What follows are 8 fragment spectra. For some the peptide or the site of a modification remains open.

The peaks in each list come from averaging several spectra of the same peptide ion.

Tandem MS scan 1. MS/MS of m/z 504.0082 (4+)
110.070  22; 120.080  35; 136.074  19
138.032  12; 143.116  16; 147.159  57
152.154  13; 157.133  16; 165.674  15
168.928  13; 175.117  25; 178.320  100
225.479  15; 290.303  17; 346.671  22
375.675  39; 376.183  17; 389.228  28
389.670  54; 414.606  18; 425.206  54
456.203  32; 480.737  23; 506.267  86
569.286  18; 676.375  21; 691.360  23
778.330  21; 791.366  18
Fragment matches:
| m/z | ion |
|---|---|
| 175.117 | y1 +R |
| 506.267 | y4 +PFS |
| 676.375 | y6 +GL |
| 480.737 | y8^2 +HM[+15.9949] |
| 456.203 | b5 |
| 569.286 | b6 +I |
| 110.070 | Imm-H |
| 120.080 | Imm-F |
Possible peptides:
- TGPEAILELEHM[+15.9949]GLPFSR, 0.90
Molecular formula: C89H141N23O28S
Explained intensity: 31%

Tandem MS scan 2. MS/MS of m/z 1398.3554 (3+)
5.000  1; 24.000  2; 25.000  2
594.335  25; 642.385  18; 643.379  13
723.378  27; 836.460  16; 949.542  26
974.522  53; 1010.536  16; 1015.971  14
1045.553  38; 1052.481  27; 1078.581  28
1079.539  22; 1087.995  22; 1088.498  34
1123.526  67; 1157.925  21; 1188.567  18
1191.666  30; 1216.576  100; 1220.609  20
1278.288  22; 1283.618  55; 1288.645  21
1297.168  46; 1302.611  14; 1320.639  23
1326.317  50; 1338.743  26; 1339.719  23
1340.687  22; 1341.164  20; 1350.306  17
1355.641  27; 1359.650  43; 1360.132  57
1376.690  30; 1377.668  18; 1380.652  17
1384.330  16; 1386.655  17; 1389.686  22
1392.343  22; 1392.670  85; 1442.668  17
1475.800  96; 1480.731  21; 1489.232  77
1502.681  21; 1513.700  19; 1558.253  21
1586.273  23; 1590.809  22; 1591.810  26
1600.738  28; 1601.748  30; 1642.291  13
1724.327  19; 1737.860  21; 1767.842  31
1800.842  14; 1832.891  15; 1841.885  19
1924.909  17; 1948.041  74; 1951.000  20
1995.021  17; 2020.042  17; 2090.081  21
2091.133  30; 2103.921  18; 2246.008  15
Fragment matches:
| m/z | ion |
|---|---|
| 594.335 | y4 |
| 723.378 | y5 +E |
| 836.460 | y6 +I |
| 949.542 | y7 +L |
| 1078.581 | y8 +E |
| 1191.666 | y9 +I |
| 1338.743 | y10 +F |
| 1475.800 | y11 +H |
| 1590.809 | y12 +D |
| 1737.860 | y13 +F |
| 1948.041 | y15 +PL |
| 974.522 | y15^2 |
| 2090.081 | y17 +AA |
| 1045.553 | y17^2 |
| 1297.168 | y22^2 |
| 1340.687 | y23^2 +S |
| 1489.232 | y26^2 +PEA |
| 1586.273 | y28^2 +GH |
| 1924.909 | y34^2 |
| 1283.618 | y34^3 |
| 1326.317 | y35^3 +K |
| 1079.539 | b10 |
| 1216.576 | b11 +H |
| 1442.668 | b13 +PE |
| 1513.700 | b14 +A |
| 1600.738 | b15 +S |
| 2103.921 | b20 |
| 1052.481 | b20^2 |
| 1087.995 | b21^2 +A |
| 2246.008 | b22 +A |
| 1123.526 | b22^2 |
| 1359.650 | b26^2 |
| 1558.253 | b29^2 +HFI |
| 1288.645 | y22-NH3^2 |
| 1480.731 | y26-NH3^2 |
| 1188.567 | a11 |
| 1392.343 | p-H2O^3 |
| 1392.670 | p-NH3^3 |
| 1088.498 | b21^2 M+1 |
| 1360.132 | b26^2 M+1 |
| 1591.810 | y12 M+1 |
| 1601.748 | b15 M+1 |
Possible peptides:
- TDKPAFSFQGHPEASPGPHDAAPLFDHFIELIEQYRK, 0.99
Molecular formula: C193H278N50O56
Explained intensity: 72%

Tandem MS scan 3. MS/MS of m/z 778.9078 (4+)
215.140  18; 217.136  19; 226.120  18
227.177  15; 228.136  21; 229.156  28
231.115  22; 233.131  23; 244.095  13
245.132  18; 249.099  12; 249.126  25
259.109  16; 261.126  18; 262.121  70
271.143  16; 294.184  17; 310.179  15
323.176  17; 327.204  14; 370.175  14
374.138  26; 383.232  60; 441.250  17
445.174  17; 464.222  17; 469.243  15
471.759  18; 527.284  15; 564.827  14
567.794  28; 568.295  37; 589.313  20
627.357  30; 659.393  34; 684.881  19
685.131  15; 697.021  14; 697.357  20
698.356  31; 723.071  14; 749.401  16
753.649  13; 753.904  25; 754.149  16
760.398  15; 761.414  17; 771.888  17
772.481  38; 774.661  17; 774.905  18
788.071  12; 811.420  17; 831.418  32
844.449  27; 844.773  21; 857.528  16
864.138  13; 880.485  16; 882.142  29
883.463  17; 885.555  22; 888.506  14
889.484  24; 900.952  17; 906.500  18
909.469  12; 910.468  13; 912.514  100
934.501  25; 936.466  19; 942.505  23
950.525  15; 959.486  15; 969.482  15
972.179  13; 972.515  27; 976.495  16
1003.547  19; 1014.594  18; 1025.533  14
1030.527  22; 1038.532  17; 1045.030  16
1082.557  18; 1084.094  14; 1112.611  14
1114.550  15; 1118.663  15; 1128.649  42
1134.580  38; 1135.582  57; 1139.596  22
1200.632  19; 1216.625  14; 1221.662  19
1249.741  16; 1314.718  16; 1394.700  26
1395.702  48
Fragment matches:
| m/z | ion |
|---|---|
| 659.393 | y5 |
| 772.481 | y6 +I |
| 885.555 | y7 +L |
| 1014.594 | y8 +E |
| 1128.649 | y9 +N |
| 564.827 | y9^2 |
| 976.495 | y16^2 |
| 1045.030 | y17^2 +H |
| 697.021 | y17^3 |
| 1216.625 | y21^2 |
| 811.420 | y21^3 |
| 844.449 | y22^3 +V |
| 882.142 | y23^3 +L |
| 972.179 | y26^3 +NGV |
| 753.649 | y27^4 +P |
| 370.175 | b4 |
| 469.243 | b5 +V |
| 900.952 | b17^2 |
| 936.466 | b18^2 +A |
| 1114.550 | b21^2 +INE |
| 441.250 | a5 |
| 774.661 | p-NH3^4 |
| 697.357 | y17^3 M+1 |
| 753.904 | y27^4 M+1 |
| 754.149 | y27^4 M+2 |
| 774.905 | p-NH3^4 M+1 |
| 844.773 | y22^3 M+1 |
| 972.515 | y26^3 M+1 |
Possible peptides:
- TPNGVLVASGKHEDMYTAINELINKLER, 0.99
Molecular formula: C135H222N38O44S
Explained intensity: 26%

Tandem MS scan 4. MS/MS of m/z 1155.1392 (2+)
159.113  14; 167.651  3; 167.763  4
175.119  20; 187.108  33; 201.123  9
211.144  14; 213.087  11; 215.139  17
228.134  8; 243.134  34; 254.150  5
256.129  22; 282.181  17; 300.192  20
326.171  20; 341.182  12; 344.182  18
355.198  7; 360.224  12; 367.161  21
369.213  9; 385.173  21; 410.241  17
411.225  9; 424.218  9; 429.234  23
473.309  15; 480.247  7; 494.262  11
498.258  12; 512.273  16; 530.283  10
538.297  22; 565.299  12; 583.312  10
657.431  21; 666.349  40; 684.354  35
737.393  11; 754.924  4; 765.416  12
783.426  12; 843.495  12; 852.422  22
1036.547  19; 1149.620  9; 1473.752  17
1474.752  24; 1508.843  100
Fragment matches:
| m/z | ion |
|---|---|
| 360.224 | y3 +NVK |
| 473.309 | y4 +L |
| 657.431 | y6 +AL |
| 843.495 | y8 +AD |
| 1508.843 | y14 |
| 754.924 | y14^2 |
| 187.108 | b2 +SV |
| 300.192 | b3 +I |
| 429.234 | b4 +E |
| 530.283 | b5 +T |
| 282.181 | b3-H2O |
| 411.225 | b4-H2O |
| 512.273 | b5-H2O |
| 583.312 | b6-H2O |
| 684.354 | b7-H2O |
| 783.426 | b8-H2O |
| 159.113 | a2 |
| 201.123 | int TV |
| 211.144 | int PL |
| 215.139 | int IE-CO |
| 228.134 | int LN |
| 243.134 | int IE |
| 326.171 | int IET-H2O |
| 344.182 | int IET |
| 369.213 | int ATVP |
| 410.241 | int PLAQ |
| 538.297 | int PLAQQ |
| 666.349 | int PLAQQQ |
Possible peptides:
- SVIETATVPLAQQQADALLNVK, 0.75
- SVIETATVPLAQQQAN[+0.9840]ALLNVK, 0.15

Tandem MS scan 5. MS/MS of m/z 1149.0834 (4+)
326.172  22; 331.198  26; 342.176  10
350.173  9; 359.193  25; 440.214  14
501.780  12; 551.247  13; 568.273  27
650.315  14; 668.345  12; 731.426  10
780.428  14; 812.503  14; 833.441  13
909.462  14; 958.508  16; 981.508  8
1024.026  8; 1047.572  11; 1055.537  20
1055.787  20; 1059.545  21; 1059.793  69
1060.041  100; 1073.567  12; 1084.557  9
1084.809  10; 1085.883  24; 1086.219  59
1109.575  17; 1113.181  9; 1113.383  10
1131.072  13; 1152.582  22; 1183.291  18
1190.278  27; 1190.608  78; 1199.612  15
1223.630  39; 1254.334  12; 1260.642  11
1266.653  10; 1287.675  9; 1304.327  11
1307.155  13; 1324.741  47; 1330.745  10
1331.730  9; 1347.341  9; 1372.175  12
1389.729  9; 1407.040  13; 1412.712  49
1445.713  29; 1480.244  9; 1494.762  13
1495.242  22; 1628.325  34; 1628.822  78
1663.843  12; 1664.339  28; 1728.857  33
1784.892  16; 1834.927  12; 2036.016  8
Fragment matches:
| m/z | ion |
|---|---|
| 731.426 | y6 |
| 501.780 | y8^2 +RD |
| 958.508 | y17^2 |
| 1024.026 | y18^2 +M |
| 1073.567 | y19^2 +V |
| 1131.072 | y20^2 +D |
| 1199.612 | y21^2 +H |
| 1307.155 | y23^2 +SQ |
| 1494.762 | y26^2 +VFE |
| 1628.325 | y29^2 +PAV |
| 1085.883 | y29^3 |
| 1663.843 | y30^2 +A |
| 1109.575 | y30^3 |
| 1152.582 | y31^3 +E |
| 1784.892 | y32^2 +I |
| 1190.278 | y32^3 |
| 359.193 | b4 |
| 1190.608 | y21-H2O^2 |
| 331.198 | a4 |
| 326.172 | int PVE |
| 342.176 | int NQV |
| 440.214 | int PVEN |
| 568.273 | int PVENQ |
| 1086.219 | y29^3 M+1 |
| 1495.242 | y26^2 M+1 |
| 1628.822 | y29^2 M+1 |
| 1664.339 | y30^2 M+1 |
Possible peptides:
- TSAVPVENQVIEAPAVVFESQHDVMPAFEAGLLDRDC[+57.0215]VVVVR, 0.90
Molecular formula: C202H322N54O64S2
Explained intensity: 47%

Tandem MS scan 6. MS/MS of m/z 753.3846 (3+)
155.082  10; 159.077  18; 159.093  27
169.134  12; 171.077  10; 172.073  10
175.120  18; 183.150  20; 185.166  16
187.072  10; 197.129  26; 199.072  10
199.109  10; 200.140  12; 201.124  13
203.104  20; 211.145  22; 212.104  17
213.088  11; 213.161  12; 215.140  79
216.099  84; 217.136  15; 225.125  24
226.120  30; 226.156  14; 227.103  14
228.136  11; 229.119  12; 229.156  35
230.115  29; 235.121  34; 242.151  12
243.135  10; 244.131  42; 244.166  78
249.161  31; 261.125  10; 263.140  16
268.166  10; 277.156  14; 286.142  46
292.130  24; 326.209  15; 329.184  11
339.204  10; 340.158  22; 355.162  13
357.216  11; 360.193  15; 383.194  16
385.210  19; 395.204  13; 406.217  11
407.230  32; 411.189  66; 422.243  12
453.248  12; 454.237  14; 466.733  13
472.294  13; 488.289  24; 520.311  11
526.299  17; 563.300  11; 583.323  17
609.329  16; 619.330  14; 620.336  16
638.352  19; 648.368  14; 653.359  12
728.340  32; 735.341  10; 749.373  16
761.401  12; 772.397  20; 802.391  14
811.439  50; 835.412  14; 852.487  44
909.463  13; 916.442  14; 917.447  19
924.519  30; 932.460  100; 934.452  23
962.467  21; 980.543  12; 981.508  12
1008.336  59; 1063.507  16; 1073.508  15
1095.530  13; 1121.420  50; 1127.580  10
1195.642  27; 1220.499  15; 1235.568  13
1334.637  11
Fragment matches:
| m/z | ion |
|---|---|
| 244.166 | y2 +PK |
| 407.230 | y3 +Y |
| 520.311 | y4 +I |
| 648.368 | y5 +Q |
| 811.439 | y6 +Y |
| 406.217 | y6^2 |
| 924.519 | y7 +I |
| 1195.642 | y10 +N[+0.9840]GV |
| 216.099 | b2 +TN |
| 329.184 | b3 +L |
| 563.300 | b5 +PH |
| 749.373 | b6 +W |
| 1063.507 | b8 +WQ |
| 1235.568 | b10 +N[+0.9840]G |
| 1334.637 | b11 +V |
| 226.156 | y2-H2O |
| 199.072 | b2-NH3 |
| 917.447 | b7-H2O |
| 385.210 | int N[+0.9840]GVI |
| 735.341 | int PHWWQ |
| 159.093 | Imm-W |
Possible peptides:
- TNLPHWWQN[+0.9840]GVIYQIYPK, 0.99
Molecular formula: C109H152N26O27
Explained intensity: 24%

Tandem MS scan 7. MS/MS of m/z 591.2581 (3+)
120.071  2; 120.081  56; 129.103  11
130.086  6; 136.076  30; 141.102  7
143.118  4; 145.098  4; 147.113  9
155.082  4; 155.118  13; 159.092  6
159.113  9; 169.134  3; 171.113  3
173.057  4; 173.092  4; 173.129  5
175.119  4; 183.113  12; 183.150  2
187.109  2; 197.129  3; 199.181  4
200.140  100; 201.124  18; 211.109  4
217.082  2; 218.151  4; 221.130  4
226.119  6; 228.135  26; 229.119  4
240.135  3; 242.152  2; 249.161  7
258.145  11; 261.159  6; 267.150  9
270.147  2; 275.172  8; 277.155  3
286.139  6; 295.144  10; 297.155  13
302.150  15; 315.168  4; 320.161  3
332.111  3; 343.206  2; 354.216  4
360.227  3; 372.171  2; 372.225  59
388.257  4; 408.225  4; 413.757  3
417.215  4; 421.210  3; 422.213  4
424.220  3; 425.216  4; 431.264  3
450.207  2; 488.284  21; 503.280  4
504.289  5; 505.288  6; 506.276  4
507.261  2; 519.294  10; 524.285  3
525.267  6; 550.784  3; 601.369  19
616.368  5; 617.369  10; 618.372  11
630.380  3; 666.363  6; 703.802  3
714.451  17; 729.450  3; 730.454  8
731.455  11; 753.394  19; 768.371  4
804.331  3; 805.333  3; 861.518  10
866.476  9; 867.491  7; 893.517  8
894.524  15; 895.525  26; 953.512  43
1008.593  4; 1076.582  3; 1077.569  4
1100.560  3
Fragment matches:
| m/z | ion |
|---|---|
| 147.113 | y1 +K |
| 261.159 | y2 +N |
| 424.220 | y3 +Y |
| 525.267 | y4 +T |
| 768.371 | y6 +GW |
| 217.082 | b2 +TD |
| 332.111 | b3 +D |
| 129.103 | y1-H2O |
| 130.086 | y1-NH3 |
| 507.261 | y4-H2O |
| 120.081 | Imm-F |
| 136.076 | Imm-Y |
| 159.092 | Imm-W |
Possible peptides:
- TDDFTFNYGWTYNK, 0.90
Molecular formula: C83H106N18O26
Explained intensity: 16%

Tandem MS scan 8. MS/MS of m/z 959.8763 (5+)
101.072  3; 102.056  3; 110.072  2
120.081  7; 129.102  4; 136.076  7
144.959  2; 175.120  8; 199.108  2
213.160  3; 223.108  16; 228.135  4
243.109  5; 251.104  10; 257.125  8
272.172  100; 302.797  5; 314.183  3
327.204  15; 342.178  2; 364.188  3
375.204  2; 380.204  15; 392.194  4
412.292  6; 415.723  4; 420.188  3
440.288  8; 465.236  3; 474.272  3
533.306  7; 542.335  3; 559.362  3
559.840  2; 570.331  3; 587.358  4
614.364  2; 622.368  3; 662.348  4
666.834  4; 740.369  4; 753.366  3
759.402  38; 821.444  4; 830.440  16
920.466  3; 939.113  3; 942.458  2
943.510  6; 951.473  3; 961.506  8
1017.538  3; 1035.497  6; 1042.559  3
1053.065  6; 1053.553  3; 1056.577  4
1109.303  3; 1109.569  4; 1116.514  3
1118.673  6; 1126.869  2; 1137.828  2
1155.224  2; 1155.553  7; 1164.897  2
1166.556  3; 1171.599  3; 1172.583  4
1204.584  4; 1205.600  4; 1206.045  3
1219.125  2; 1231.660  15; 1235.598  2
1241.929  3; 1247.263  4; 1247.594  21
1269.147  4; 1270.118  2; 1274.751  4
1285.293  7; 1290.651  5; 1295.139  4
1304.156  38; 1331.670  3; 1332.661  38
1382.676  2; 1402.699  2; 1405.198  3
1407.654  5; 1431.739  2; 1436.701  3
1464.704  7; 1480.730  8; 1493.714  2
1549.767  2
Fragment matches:
| m/z | ion |
|---|---|
| 175.120 | y1 +R |
| 533.306 | y5 |
| 662.348 | y6 +E |
| 759.402 | y7 +P |
| 380.204 | y7^2 |
| 830.440 | y8 +A |
| 415.723 | y8^2 |
| 1172.583 | y31^3 |
| 1290.651 | y34^3 +PEK |
| 251.104 | b2 +SY |
| 364.188 | b3 +L |
| 465.236 | b4 +T |
| 951.473 | b25^3 |
| 1155.224 | b30^3 |
| 1247.263 | b32^3 +FE |
| 1464.704 | y25-NH3^2 |
| 223.108 | a2 |
| 101.072 | Imm-Q |
| 102.056 | Imm-E |
| 110.072 | Imm-H |
| 120.081 | Imm-F |
| 136.076 | Imm-Y |
| 1155.553 | b30^3 M+1 |
Possible peptides:
- SYLTQYGIPEKPADLSSHSWLEYSVRPDNEFELIAPEGISTR, 0.90
Molecular formula: C216H324N54O70
Explained intensity: 27%

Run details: Taxonomy: Escherichia coli. The method of fragmentation was HCD.